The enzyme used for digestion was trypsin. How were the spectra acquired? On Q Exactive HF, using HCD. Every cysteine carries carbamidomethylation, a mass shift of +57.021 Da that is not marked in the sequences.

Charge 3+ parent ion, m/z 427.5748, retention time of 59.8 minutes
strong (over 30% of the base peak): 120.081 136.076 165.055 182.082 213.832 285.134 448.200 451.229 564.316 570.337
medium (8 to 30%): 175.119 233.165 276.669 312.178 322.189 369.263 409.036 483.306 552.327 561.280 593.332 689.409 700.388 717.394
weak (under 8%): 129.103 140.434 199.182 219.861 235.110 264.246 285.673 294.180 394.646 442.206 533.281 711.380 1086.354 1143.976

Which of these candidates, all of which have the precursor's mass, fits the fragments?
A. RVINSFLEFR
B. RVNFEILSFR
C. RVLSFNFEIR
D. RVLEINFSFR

Selected: A, RVINSFLEFR. b and y ions with a match: 10 for A, 2 for B, 4 for C and 3 for D.

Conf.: very high
Explained peaks:
y1 +R 175.119
y2 +F 322.189
y3 +E 451.229
y4 +L 564.316
y5 +F 711.380
b3 +RVI 369.263
b4 +N 483.306
b5 +S 570.337
b5^2 285.673
b6 +F 717.394
b5-H2O 552.327
b5-H2O^2 276.669
b6-NH3 700.388
a6 689.409
SF internal 235.110
imm. F 120.081